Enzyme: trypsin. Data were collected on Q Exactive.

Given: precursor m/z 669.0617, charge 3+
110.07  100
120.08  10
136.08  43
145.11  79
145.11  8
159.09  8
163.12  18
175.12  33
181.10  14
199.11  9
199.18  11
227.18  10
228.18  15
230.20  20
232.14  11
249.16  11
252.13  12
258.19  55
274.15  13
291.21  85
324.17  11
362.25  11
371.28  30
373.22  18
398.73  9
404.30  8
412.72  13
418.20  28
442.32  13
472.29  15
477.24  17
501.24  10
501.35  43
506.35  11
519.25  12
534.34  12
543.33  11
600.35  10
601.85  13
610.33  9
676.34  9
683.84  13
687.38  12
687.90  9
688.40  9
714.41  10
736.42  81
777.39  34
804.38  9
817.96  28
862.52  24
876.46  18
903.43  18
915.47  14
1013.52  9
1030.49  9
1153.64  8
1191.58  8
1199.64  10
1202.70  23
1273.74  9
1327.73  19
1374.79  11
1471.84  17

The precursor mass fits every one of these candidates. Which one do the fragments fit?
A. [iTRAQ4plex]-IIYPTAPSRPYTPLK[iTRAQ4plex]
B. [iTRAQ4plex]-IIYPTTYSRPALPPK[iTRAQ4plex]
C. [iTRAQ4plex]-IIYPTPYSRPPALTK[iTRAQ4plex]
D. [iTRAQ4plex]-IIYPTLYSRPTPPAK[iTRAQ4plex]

A - [iTRAQ4plex]-IIYPTAPSRPYTPLK[iTRAQ4plex]. Matched ions (b and y): 15 for A, 10 for B, 10 for C and 11 for D.

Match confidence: 0.99
Assignments:
mz,ion
136.08,immonium Y
145.11,tag ion
181.10,int PT-H2O
199.11,int PT
230.20,a1+
258.19,b1+
291.21,y1+
371.28,b2+
404.30,y2+
501.35,y3+
506.35,a3+
534.34,b3+
601.85,y9++
610.33,int PTAPSR
687.90,y11++
688.40,y11++ iso1
736.42,y12++
817.96,y13++
862.52,y6+
1202.70,y9+
1273.74,y10+
1374.79,y11+
1471.84,y12+